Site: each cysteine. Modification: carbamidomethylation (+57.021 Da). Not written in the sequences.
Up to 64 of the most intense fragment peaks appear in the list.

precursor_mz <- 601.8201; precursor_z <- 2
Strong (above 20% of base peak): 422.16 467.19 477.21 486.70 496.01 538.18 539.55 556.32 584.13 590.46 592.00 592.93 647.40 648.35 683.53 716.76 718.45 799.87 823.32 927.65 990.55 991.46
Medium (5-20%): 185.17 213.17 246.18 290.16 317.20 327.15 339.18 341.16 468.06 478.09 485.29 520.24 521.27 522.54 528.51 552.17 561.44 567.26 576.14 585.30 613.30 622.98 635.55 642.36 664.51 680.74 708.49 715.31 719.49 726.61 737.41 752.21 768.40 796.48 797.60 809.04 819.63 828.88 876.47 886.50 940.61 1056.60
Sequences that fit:
* VLGGGTAGLCAAR (very strong)
Theoretical neutral mass: 1201.6237 Da
Backbone bonds with an ion: 8 of 12
Source protein: Alanine dehydrogenase (H641_02918, U1F0M3)
Location: 173-185
Neutral mass: 1201.626 Da
Termini: one end was not made by the enzyme
Order not fixed by the main ion series: V1-L2, G5-T6, A12-R13
Annotation: 185.17 -> a2+; 213.17 -> b2+; 246.18 -> y2+; 317.20 -> y3+; 327.15 -> b4+; 477.21 -> y4+; 485.29 -> b6+; 496.01 -> y11++; 556.32 -> b7+; 590.46 -> y5+; 592.93 -> parent-H2O++; 613.30 -> b8+; 647.40 -> y6+; 648.35 -> y6+ isotope; 708.49 -> b9-H2O+; 718.45 -> y7+; 719.49 -> y7+ isotope; 726.61 -> b9+; 876.47 -> y9+; 886.50 -> b10+; 990.55 -> y11+; 991.46 -> y11+ isotope

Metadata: Taxonomy: Cutibacterium granulosum DSM 20700. Cleaved with trypsin. Instrument used: Orbitrap Fusion Lumos. Fragmentation used: CID. MS2 resolution: low (0.5 m/z tolerance).